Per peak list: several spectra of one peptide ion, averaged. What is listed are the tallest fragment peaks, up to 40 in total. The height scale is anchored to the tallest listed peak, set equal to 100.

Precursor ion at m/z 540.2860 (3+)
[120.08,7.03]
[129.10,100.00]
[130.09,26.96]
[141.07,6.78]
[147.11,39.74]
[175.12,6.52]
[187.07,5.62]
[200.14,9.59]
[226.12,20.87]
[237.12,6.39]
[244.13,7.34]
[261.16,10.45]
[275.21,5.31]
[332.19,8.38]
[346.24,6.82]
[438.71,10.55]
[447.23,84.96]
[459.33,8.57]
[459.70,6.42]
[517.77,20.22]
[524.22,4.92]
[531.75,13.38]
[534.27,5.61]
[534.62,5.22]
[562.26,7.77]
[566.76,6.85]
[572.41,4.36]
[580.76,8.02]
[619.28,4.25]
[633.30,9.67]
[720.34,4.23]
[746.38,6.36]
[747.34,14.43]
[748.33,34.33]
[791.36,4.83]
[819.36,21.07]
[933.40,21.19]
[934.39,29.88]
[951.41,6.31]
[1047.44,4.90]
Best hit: TYH(+57.02)KESDELIAKK (tentative); else TYHK(+57.02)ESDELIAKK (doubtful); else TYHKESD(+57.02)ELIAKK (doubtful); else TYHKE(+57.02)SDELIAKK (doubtful)
Localization is not certain.
Peak assignments, assuming the first: 147.11 -> y1, 275.21 -> y2, 346.24 -> y3, 459.33 -> y4, 572.41 -> y5, 459.70 -> b7++, 1047.44 -> b8, 524.22 -> b8++, 580.76 -> b9++, 129.10 -> y1-H2O, 130.09 -> y1-NH3, 237.12 -> a2

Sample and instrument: Taxonomy: Escherichia coli. Frag. method: HCD.